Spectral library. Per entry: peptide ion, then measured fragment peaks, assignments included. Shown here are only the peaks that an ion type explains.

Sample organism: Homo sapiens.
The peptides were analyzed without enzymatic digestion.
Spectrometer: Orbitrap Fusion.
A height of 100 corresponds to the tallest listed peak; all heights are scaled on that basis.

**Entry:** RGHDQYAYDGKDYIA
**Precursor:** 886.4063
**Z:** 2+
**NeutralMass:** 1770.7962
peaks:
466.22; 20 b4 / 594.27; 9 b5 / 757.34; 10 b6 / 828.38; 17 b7
991.44; 14 b8 / 1106.47; 41 b9 / 1388.59; 44 b12-H2O / 1406.60; 100 b12
1569.67; 61 b13
Match confidence: near certain, 99%

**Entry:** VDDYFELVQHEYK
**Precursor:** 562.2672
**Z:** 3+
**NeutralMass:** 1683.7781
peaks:
120.08; 48 immonium F / 129.10; 16 y1-H2O / 136.08; 46 immonium Y / 187.11; 32 a2
215.10; 22 b2 / 279.10; 21 internal DY / 330.13; 27 b3 / 439.22; 26 y3
678.33; 27 y10^2+ / 687.31; 31 y5-NH3 / 704.33; 53 y5 / 803.41; 76 y6
916.49; 100 y7 / 1192.59; 35 y9
Match confidence: near certain, 99%

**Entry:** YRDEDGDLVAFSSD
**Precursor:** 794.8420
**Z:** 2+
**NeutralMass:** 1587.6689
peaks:
102.05; 18 immonium E / 120.08; 20 immonium F / 134.04; 4 y1 / 221.08; 19 y2
290.10; 6 y3-H2O / 306.14; 5 internal AFS / 308.11; 5 y3 / 679.27; 14 b5
851.31; 64 b7 / 964.40; 76 b8 / 1063.47; 48 b9 / 1106.51; 26 a10
1134.50; 100 b10 / 1253.58; 8 a11 / 1281.57; 9 b11
Match confidence: near certain, 99%

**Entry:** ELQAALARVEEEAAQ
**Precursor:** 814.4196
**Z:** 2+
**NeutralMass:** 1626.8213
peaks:
101.07; 10 immonium Q / 102.05; 6 a1 / 130.05; 24 y1-NH3 / 147.08; 85 y1
201.09; 15 y2-NH3 / 215.14; 15 a2 / 218.11; 60 y2 / 225.12; 10 b2-H2O
330.13; 14 internal EEA / 353.18; 21 b3-H2O / 495.25; 17 b5-H2O / 853.48; 24 b8
1002.48; 62 y9 / 1081.60; 29 b10 / 1115.57; 65 y10 / 1186.61; 95 y11
1210.64; 20 b11 / 1257.64; 51 y12 / 1311.68; 24 a12 / 1339.69; 51 b12
1392.71; 23 b13-H2O / 1410.72; 100 b13 / 1481.76; 65 b14
Match confidence: near certain, 99%